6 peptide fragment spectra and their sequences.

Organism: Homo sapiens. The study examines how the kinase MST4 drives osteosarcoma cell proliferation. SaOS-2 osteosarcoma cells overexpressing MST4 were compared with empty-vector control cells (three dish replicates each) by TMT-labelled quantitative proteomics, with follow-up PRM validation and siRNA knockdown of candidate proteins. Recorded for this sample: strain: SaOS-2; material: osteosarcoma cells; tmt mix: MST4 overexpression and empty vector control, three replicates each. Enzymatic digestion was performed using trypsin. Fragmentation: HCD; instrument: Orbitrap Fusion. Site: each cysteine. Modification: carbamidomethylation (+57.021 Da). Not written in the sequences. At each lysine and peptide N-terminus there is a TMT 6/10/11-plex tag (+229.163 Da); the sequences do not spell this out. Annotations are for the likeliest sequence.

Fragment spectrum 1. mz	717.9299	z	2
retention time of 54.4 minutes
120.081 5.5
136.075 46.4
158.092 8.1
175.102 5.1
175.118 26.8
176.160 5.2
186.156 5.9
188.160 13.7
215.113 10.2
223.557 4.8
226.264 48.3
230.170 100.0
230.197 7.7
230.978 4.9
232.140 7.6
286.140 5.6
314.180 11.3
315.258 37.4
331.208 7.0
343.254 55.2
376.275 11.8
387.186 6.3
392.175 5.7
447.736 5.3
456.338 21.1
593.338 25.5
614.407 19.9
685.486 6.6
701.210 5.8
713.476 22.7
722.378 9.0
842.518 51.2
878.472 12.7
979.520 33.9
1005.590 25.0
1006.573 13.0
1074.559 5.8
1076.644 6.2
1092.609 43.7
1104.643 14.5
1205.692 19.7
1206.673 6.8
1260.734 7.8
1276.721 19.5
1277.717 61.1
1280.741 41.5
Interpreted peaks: 136.075 is imm Y | 158.092 is y1-NH3+ | 175.118 is y1+ | 215.113 is y2-NH3+ | 230.170 is tag ion | 232.140 is y2+ | 286.140 is int. GVE | 314.180 is y3-NH3+ | 315.258 is a1+ | 331.208 is y3+ | 343.254 is b1+ | 387.186 is int. TGVE | 456.338 is b2+ | 593.338 is y5+ | 614.407 is b4+ | 713.476 is b5+ | 722.378 is y6+ | 842.518 is b6+ | 878.472 is y8+ | 979.520 is y9+ | 1092.609 is y10+ | 1104.643 is b8+ | 1260.734 is b10+
Shortlist:
1) LLTGVEYVVGR (prob. 0.99)

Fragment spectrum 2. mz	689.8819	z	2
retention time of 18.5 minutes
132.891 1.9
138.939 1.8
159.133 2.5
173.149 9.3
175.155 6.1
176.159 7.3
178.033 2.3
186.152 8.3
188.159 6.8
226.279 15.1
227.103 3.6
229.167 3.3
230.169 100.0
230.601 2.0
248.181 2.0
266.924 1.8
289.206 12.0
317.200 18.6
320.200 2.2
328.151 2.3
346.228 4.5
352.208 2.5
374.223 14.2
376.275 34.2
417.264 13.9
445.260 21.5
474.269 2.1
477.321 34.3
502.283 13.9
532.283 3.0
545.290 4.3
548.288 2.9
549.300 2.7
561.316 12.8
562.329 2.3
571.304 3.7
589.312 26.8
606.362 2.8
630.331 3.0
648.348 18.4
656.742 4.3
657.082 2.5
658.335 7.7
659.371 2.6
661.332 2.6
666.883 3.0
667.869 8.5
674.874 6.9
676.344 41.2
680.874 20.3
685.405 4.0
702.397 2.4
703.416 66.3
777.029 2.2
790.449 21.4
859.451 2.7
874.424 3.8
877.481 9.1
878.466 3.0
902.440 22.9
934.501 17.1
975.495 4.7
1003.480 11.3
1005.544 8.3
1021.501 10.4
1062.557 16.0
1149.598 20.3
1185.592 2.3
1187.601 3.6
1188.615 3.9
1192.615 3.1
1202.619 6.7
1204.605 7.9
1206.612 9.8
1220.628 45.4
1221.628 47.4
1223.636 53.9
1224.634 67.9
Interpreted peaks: 227.103 is int. PE | 230.169 is tag ion | 289.206 is a1+ | 317.200 is b1+ | 328.151 is int. PET | 346.228 is a2+ | 374.223 is b2+ | 376.275 is y1+ | 417.264 is a3+ | 445.260 is b3+ | 477.321 is y2+ | 502.283 is b4+ | 561.316 is a5+ | 571.304 is b5-H2O+ | 589.312 is b5+ | 606.362 is y3+ | 648.348 is a6+ | 658.335 is b6-H2O+ | 676.344 is b6+ | 680.874 is p-H2O++ | 685.405 is y4-H2O+ | 703.416 is y4+ | 790.449 is y5+ | 877.481 is y6+ | 902.440 is b8+ | 934.501 is y7+ | 975.495 is a9+ | 1003.480 is b9+ | 1005.544 is y8+ | 1062.557 is y9+
Shortlist:
1) SGAGSSPETK (prob. 0.99)

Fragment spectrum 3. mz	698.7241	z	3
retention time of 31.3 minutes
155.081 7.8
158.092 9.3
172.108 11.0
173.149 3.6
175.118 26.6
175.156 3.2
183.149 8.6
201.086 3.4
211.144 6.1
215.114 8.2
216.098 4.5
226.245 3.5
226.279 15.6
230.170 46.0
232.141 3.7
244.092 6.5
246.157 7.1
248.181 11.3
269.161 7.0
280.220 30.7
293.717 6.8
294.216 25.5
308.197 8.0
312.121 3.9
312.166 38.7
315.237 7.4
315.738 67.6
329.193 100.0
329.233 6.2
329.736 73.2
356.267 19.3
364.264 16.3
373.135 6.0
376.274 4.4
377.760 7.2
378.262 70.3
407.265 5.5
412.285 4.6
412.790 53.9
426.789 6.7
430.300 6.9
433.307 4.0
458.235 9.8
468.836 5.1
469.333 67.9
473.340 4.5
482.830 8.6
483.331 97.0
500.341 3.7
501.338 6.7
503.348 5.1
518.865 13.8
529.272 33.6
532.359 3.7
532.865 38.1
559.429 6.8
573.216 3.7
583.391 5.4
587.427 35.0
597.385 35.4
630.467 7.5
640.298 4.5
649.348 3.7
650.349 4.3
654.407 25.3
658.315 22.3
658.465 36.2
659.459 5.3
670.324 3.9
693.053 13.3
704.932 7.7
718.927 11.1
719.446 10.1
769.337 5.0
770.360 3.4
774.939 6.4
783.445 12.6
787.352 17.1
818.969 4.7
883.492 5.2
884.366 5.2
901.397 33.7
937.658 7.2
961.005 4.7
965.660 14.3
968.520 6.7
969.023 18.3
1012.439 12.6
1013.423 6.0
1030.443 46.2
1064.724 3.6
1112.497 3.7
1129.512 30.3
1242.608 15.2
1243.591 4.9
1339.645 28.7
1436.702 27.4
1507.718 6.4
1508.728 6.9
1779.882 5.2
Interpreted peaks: 155.081 is int. PG | 158.092 is y1-NH3+ | 175.118 is y1+ | 183.149 is int. PL-CO | 201.086 is int. EA | 211.144 is int. PL | 215.114 is y2-NH3+ | 216.098 is int. EN-CO | 230.170 is tag ion | 232.141 is y2+ | 244.092 is int. EN | 294.216 is b1++ | 308.197 is int. PPL | 312.166 is y3-NH3+ | 329.193 is y3+ | 329.736 is b2++ | 373.135 is int. ENE | 378.262 is b3++ | 407.265 is int. PPLV | 426.789 is b4++ | 458.235 is y4+ | 483.331 is b5++ | 529.272 is y5+ | 532.865 is b6++ | 559.429 is a1+ | 587.427 is b1+ | 597.385 is b7++ | 630.467 is a2+ | 640.298 is y6-H2O+ | 650.349 is int. PPLVEN | 654.407 is b8++ | 658.315 is y6+ | 658.465 is b2+ | 670.324 is y12++ | 693.053 is p-NH3+++ | 718.927 is b9++ | 774.939 is b10-NH3++ | 783.445 is b10++ | 787.352 is y7+ | 818.969 is b11++ | 883.492 is b12++ | 884.366 is y8-NH3+ | 901.397 is y8+ | 937.658 is a5+ | 965.660 is b5+ | 1012.439 is y9-H2O+ | 1013.423 is y9-NH3+ | 1030.443 is y9+ | 1064.724 is b6+ | 1129.512 is y10+ | 1339.645 is y12+ | 1436.702 is y13+
Shortlist:
1) KAPPLVENEEAEPGR (prob. 0.99)

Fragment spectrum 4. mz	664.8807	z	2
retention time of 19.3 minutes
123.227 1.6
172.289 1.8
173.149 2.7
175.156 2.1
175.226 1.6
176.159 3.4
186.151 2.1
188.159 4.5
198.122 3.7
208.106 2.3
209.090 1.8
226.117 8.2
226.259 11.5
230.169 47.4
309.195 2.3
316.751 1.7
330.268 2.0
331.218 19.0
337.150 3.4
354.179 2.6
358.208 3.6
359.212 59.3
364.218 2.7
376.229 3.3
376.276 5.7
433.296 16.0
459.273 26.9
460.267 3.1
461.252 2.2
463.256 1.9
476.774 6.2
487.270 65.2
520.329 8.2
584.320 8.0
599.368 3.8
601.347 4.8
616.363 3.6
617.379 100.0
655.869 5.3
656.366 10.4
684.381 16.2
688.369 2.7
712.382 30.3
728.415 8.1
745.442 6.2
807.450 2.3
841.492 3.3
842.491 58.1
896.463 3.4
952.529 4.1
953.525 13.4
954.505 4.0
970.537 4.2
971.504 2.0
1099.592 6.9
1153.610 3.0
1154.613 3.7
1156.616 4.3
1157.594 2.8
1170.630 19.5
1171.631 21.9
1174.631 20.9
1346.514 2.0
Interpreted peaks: 198.122 is int. QP-CO | 226.117 is int. QP | 230.169 is tag ion | 309.195 is y4++ | 331.218 is a1+ | 354.179 is int. QPQ | 359.212 is b1+ | 364.218 is y5-H2O++ | 376.276 is y1+ | 433.296 is y2+ | 459.273 is a2+ | 476.774 is y7-H2O++ | 487.270 is b2+ | 520.329 is y3+ | 584.320 is b3+ | 599.368 is y4-H2O+ | 617.379 is y4+ | 655.869 is p-H2O++ | 656.366 is p-NH3++ | 712.382 is b4+ | 728.415 is y5-NH3+ | 745.442 is y5+ | 842.491 is y6+ | 896.463 is b6+ | 952.529 is y7-H2O+ | 953.525 is y7-NH3+ | 970.537 is y7+
Shortlist:
1) EQPQPSGK (prob. 0.99)

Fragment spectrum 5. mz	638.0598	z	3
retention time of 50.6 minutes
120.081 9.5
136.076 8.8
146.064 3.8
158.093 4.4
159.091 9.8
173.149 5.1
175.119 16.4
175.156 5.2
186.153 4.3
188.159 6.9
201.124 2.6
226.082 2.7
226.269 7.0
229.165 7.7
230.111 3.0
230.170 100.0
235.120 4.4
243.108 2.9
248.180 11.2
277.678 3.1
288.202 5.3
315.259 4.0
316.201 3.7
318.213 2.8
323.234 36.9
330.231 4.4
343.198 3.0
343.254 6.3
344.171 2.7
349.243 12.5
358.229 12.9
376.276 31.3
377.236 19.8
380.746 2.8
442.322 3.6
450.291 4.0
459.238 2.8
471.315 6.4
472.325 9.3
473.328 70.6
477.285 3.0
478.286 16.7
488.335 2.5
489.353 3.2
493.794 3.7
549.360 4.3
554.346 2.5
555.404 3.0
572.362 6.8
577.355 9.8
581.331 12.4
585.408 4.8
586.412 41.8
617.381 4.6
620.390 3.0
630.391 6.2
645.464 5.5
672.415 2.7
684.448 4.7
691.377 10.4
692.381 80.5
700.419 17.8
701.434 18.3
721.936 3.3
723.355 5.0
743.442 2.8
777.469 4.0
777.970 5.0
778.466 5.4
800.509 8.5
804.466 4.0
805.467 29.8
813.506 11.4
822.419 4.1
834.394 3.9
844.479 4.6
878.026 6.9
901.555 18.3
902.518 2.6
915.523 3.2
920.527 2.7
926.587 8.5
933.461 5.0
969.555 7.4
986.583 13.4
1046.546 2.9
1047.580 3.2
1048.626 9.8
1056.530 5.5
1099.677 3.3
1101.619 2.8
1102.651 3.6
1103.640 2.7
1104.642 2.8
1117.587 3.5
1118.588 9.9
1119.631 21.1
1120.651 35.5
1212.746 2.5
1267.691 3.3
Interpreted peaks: 230.170 is tag ion | 323.234 is y3++ | 330.231 is a1+ | 358.229 is b1+ | 376.276 is y1+ | 380.746 is y4++ | 471.315 is b2+ | 493.794 is y6++ | 554.346 is b3-H2O+ | 572.362 is b3+ | 645.464 is y3+ | 700.419 is b4+ | 777.970 is y11++ | 778.466 is y11++ isotope | 813.506 is b5+ | 926.587 is b6+ | 969.555 is y6-NH3+ | 986.583 is y6+ | 1099.677 is y7+ | 1212.746 is y8+ | 1267.691 is b9+
Shortlist:
1) QITQLLPEDLRK (prob. 0.99)

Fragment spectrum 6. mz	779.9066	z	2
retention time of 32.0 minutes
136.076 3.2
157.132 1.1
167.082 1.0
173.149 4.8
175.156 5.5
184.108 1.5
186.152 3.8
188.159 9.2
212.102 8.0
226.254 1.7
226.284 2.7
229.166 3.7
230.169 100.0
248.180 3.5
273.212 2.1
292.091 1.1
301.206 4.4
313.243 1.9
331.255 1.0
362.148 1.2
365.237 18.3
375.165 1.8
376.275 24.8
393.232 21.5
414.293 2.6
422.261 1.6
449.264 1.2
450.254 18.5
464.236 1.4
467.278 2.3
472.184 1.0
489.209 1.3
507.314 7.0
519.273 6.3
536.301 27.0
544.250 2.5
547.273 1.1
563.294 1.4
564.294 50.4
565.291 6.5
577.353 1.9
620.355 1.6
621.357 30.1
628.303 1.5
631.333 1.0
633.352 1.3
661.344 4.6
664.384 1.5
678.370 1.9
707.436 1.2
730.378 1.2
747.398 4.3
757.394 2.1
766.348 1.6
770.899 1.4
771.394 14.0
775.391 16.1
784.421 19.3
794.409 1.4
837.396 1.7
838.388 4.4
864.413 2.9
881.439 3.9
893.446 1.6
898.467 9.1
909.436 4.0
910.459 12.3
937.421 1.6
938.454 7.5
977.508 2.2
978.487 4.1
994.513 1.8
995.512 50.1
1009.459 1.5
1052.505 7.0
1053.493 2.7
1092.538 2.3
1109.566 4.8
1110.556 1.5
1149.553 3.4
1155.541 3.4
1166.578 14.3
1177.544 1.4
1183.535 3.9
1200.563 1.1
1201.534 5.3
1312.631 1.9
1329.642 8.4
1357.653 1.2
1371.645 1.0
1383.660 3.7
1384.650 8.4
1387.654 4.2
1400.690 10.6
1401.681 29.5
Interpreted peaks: 136.076 is imm Y | 184.108 is int. NP-CO | 212.102 is int. NP | 230.169 is tag ion | 365.237 is a1+ | 375.165 is int. PNY | 376.275 is y1+ | 393.232 is b1+ | 422.261 is a2+ | 450.254 is b2+ | 489.209 is int. NPNY | 507.314 is y2+ | 536.301 is a3+ | 547.273 is b3-NH3+ | 564.294 is b3+ | 621.357 is y4+ | 633.352 is a4+ | 661.344 is b4+ | 747.398 is a5+ | 770.899 is p-H2O++ | 771.394 is p-NH3++ | 775.391 is b5+ | 784.421 is y5+ | 881.439 is y6-NH3+ | 898.467 is y6+ | 910.459 is a6+ | 938.454 is b6+ | 978.487 is y7-NH3+ | 995.512 is y7+ | 1052.505 is b8+ | 1092.538 is y8-NH3+ | 1109.566 is y8+ | 1149.553 is y9-NH3+ | 1155.541 is a9+ | 1166.578 is y9+ | 1183.535 is b9+
Shortlist:
1) YGNPNYGGMK (prob. 0.99)